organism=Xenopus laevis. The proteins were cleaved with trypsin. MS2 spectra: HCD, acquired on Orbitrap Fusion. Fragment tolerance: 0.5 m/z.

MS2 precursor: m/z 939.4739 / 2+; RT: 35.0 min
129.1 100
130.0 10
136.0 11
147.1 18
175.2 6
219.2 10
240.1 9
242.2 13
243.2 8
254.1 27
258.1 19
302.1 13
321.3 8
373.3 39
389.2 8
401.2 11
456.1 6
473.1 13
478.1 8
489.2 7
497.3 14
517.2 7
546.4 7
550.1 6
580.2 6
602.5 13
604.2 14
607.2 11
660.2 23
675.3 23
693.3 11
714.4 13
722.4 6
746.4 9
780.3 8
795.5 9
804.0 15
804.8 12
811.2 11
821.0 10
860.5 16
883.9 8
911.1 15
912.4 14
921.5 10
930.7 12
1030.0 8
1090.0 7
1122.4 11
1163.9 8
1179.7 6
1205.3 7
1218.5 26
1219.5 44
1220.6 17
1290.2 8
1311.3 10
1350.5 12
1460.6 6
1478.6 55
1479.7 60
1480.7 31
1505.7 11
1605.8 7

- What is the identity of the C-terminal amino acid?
  K, lysine.

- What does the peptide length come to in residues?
  The peptide is 17 residues long.

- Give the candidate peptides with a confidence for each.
  GTIKPYPNFNAADDVQK
Conf.: 0.99

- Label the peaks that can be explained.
  129.1 y1-H2O, 1479.7 y13 isotope, 1478.6 y13, 254.1 b3-H2O, 1218.5 y11, 675.3 y6, 660.2 b6, 258.1 y2-NH3, 147.1 y1, 860.5 y15 2+ or y8, 911.1 y16 2+, 804.0 y14 2+, 604.2 y5, 497.3 b5, 602.5 b11 2+, 930.7 precursor-H2O 2+, 136.0 Y immonium, 746.4 y7, 489.2 y4, 1460.6 y13-H2O

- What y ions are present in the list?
  y1, y4, y5, y6, y7, y11, y13, y14 and y16.

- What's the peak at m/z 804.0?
  The ion at m/z 804.0 is y14 2+, corresponding to the last 14 residues (KPYPNFNAADDVQK), charge 2+.